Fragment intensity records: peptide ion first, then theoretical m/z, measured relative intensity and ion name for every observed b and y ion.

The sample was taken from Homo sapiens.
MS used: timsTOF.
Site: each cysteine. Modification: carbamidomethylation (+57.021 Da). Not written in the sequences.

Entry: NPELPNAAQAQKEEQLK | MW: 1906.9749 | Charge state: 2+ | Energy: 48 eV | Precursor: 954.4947
|m/z|intensità|assegnazione|
|:---|:---|:---|
|341.146|396|b3|
|454.230|479|b4|
|517.298|462|y4|
|551.282|999|b5|
|646.341|347|y5|
|736.362|537|b7|
|774.436|512|y6|
|902.494|520|y7|
|935.458|413|b9|
|973.531|223|y8|
|1172.627|528|y10|
|1391.691|355|b13|
|1454.760|83|y13|

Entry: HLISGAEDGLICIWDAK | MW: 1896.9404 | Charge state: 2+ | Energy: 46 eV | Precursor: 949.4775
|m/z|intensità|assegnazione|
|:---|:---|:---|
|251.150|683|b2|
|333.177|469|y3|
|364.234|745|b3|
|451.266|626|b4|
|519.256|999|y4|
|579.325|451|b6|
|632.340|260|y5|
|708.367|237|b7|
|792.371|248|y6|
|823.394|310|b8|
|880.416|390|b9|
|905.455|288|y7|
|993.500|215|b10|
|1075.560|135|y9|
|1106.584|378|b11|
|1190.587|367|y10|
|1266.615|79|b12|
|1390.667|514|y12|
|1447.689|102|y13|
|1534.721|226|y14|

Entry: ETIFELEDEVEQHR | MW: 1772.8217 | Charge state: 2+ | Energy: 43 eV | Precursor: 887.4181
|m/z|intensità|assegnazione|
|:---|:---|:---|
|231.098|999|b2|
|312.178|691|y2|
|344.182|521|b3|
|440.236|302|y3|
|491.250|616|b4|
|569.279|320|y4|
|620.293|415|b5|
|668.347|239|y5|
|733.377|490|b6|
|797.390|509|y6|
|912.417|339|y7|
|1041.460|496|y8|
|1154.544|371|y9|
|1205.557|283|b10|
|1283.586|547|y10|
|1430.655|333|y11|

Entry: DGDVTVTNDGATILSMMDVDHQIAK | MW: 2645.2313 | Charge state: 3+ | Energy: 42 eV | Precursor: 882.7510
|m/z|intensità|assegnazione|
|:---|:---|:---|
|218.150|303|y2|
|288.083|639|b3|
|387.151|622|b4|
|459.293|688|y4|
|488.199|737|b5|
|528.761|753|y9++|
|587.267|197|b6|
|596.352|369|y5|
|637.797|999|y11++|
|688.315|655|b7|
|711.378|287|y6|
|801.405|270|y14++|
|810.447|418|y7|
|865.434|467|y16++|
|925.474|369|y8|
|979.969|262|y18++|
|1030.493|581|y19++|
|1056.514|761|y9|
|1080.027|745|y20++|
|1130.551|459|y21++|
|1187.555|188|y10|
|1387.671|237|y12|

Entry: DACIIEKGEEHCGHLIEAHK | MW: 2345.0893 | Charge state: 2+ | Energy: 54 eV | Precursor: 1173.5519
|m/z|intensità|assegnazione|
|:---|:---|:---|
|347.102|974|b3|
|460.186|812|b4|
|484.251|774|y4|
|597.336|649|y5|
|702.313|999|b6|
|710.420|637|y6|
|830.408|537|b7|
|887.429|362|b8|
|1016.472|986|b9|
|1145.514|237|b10|
|1201.589|674|y10|
|1282.573|537|b11|

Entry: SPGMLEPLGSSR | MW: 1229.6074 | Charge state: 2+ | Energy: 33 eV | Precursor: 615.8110
|m/z|intensità|assegnazione|
|:---|:---|:---|
|242.114|102|b3|
|373.154|109|b4|
|406.204|178|y4|
|486.238|138|b5|
|519.289|365|y5|
|615.281|280|b6|
|616.341|999|y6|
|745.384|505|y7|
|825.417|116|b8|
|858.468|294|y8|
|969.471|114|b10|
|989.508|209|y9|
|1046.530|273|y10|

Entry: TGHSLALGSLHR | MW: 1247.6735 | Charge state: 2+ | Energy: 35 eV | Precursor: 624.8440
|m/z|intensità|assegnazione|
|:---|:---|:---|
|175.119|922|y1|
|383.167|999|b4|
|425.262|439|y3|
|496.251|746|b5|
|682.399|648|y6|
|753.437|296|y7|
|866.521|571|y8|
|953.553|538|y9|
|1090.612|395|y10|